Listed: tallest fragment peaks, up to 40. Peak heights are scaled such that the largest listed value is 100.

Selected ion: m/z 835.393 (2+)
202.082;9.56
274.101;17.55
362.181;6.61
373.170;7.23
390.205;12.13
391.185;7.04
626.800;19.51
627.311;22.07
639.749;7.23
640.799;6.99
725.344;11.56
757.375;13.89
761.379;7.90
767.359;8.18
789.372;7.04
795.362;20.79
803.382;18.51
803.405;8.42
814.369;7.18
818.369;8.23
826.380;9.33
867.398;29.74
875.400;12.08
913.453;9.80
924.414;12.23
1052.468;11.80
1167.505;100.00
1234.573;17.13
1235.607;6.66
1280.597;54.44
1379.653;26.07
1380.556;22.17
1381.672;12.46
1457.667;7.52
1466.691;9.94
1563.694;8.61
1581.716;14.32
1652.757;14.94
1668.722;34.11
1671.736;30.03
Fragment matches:
m/z 202.08: int(SN)
m/z 274.10: y3-NH3
m/z 373.17: y4-NH3
m/z 390.21: y4
m/z 640.80: b12++
m/z 725.34: b14-NH3++
m/z 803.38: y8
m/z 826.38: p-H2O++
m/z 867.40: b8
m/z 924.41: b9
m/z 1052.47: b10
m/z 1167.51: b11
m/z 1280.60: b12
m/z 1379.65: b13
m/z 1466.69: b14
m/z 1563.69: b15-NH3
Rank 1: GANFDKYAGQDIVSNA [highly likely]
Monoisotopic mass: 1668.7744 Da | Explained intensity: 52% | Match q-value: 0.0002 | From protein: Glyceraldehyde-3-phosphate dehydrogenase A (gapA, P0A9B4) | Protein positions: 133-148 | Neutral mass: 1668.771 Da | Peptide ends: one end was not made by the enzyme

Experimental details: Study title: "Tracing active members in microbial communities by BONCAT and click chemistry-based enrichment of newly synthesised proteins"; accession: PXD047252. Species listed for the study: Saccharomyces cerevisiae and Escherichia coli str. K-12 substr. W3110. Recorded for this sample: extract: newly synthesised protein eluate (amino acid-blocked streptavidin beads). Cleavage enzyme: trypsin. Instrument: Bruker Daltonics timsTOF series.